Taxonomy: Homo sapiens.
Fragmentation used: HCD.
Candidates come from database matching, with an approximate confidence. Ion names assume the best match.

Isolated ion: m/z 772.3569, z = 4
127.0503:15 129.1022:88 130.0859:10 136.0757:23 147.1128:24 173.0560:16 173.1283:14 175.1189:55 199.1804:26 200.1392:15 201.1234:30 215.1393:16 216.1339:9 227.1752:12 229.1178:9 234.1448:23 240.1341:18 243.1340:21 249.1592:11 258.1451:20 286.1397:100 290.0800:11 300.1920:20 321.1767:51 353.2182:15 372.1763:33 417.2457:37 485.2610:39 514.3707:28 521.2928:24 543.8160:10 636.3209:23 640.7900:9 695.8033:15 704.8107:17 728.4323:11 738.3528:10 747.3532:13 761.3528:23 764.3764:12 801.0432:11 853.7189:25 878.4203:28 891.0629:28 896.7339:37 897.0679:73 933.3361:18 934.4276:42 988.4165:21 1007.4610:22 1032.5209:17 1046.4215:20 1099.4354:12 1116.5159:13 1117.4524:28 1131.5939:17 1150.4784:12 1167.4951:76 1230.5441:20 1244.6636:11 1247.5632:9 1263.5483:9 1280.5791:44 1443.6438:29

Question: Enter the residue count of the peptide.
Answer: 27 residues long.

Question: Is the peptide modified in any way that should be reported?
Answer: Yes, the peptide carries carbamidomethylation on C6 and carbamidomethylation on C18.

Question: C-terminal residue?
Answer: Residue: lysine (K).

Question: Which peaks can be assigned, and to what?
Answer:
129.1022	y1-H2O
130.0859	y1-NH3
136.0757	imm. Y
147.1128	y1
173.0560	b2
173.1283	int(SI-CO)
199.1804	int(LL-CO)
200.1392	int(AK)
201.1234	int(SI)
215.1393	int(LE-CO)
216.1339	y2-H2O
227.1752	int(LL)
229.1178	int(DL)
234.1448	y2
243.1340	int(LE)
258.1451	a3
286.1397	b3
290.0800	int(EC[Carbamidomethyl])
321.1767	y3
521.2928	y5
636.3209	y6
640.7900	y11 2+
738.3528	y19 3+
747.3532	y7-NH3
764.3764	y7
853.7189	y22 3+
878.4203	y8
896.7339	y23 3+
897.0679	y23 3+ iso1
934.4276	y24 3+
1007.4610	y9
1150.4784	y10-NH3
1167.4951	y10
1263.5483	y11-NH3
1280.5791	y11
1443.6438	y12

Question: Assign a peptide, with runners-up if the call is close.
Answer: GDLLEC[Carbamidomethyl]ADDRADLAKYIC[Carbamidomethyl]ENQDSISSK 0.99

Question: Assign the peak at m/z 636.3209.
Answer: The ion y6 gives the peak at m/z 636.3209; it corresponds to the last 6 residues (DSISSK), charge 1+.

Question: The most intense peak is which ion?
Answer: The m/z 286.1397 peak is b3, meaning the first 3 residues (GDL), charge 1+.

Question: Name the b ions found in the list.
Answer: b2 and b3.